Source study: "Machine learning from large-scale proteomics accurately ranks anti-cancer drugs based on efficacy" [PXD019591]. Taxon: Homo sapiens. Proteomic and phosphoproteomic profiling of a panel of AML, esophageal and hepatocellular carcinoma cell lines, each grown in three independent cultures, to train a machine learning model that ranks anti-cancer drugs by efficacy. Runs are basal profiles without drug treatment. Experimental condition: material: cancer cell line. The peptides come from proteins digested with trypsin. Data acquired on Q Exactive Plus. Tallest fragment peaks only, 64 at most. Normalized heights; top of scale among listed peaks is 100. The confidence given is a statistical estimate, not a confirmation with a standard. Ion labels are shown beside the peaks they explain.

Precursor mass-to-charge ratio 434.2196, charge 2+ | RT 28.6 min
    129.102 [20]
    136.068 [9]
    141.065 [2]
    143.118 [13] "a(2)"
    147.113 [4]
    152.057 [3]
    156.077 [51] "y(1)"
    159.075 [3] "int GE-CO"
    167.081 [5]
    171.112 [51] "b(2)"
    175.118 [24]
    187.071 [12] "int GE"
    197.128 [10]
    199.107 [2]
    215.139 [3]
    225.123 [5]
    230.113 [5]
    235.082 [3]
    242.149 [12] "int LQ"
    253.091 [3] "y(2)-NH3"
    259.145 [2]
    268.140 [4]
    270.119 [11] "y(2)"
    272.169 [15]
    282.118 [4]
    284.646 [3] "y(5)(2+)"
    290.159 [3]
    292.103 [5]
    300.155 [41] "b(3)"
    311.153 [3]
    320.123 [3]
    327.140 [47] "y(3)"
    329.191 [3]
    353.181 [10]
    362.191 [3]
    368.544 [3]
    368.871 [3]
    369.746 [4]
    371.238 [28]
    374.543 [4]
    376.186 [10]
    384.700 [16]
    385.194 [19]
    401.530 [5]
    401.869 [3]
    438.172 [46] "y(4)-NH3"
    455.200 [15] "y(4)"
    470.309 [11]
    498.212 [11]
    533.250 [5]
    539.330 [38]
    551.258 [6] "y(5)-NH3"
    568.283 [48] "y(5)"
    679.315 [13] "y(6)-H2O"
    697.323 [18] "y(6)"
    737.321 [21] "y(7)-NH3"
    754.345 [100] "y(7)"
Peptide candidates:
- LGELQGNH [confident]
Formula: C36H58N12O13; Calculated mass: 866.4246 Da; Error: +0.0 ppm; Cleavages seen: 7 of 7; Organism: Homo sapiens; Measured neutral mass: 866.425 Da; Cleavage: one end was not made by the enzyme